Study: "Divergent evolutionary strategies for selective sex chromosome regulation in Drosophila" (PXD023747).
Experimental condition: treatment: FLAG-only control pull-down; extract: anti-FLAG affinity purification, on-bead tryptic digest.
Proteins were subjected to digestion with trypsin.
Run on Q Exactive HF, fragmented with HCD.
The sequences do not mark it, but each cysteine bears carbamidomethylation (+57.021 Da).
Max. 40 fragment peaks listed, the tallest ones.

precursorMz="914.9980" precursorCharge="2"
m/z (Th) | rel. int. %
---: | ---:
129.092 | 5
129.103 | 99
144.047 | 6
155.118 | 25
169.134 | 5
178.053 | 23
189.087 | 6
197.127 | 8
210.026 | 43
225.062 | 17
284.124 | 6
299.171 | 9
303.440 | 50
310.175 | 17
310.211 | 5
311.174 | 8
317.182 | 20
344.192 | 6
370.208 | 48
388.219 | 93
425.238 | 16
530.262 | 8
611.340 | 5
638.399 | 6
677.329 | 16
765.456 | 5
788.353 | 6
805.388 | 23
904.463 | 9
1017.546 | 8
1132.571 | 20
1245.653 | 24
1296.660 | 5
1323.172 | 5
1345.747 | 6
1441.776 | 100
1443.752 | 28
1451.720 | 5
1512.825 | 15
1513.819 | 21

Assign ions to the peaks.
y2 (310.175), y4 (530.262), y5 (677.329), y6 (805.388), y7 (904.463), y8 (1017.546), y9 (1132.571), y10 (1245.653), y12 (1441.776), y13 (1512.825), b2 (189.087), b3 (317.182), b4 (388.219), y1-H2O (129.103), y6-NH3 (788.353), b3-H2O (299.171), b4-H2O (370.208), internal-PV-CO (169.134), internal-PV (197.127), internal-PVI (310.211), internal-PVID (425.238), y13 isotope (1513.819)

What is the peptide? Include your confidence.
1. STKAPVIDLVQFGYYK (0.99)

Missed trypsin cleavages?
1, on the C-terminal side of K3.

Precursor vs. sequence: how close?
+2.4 ppm, based on a calculated m/z of 914.9958.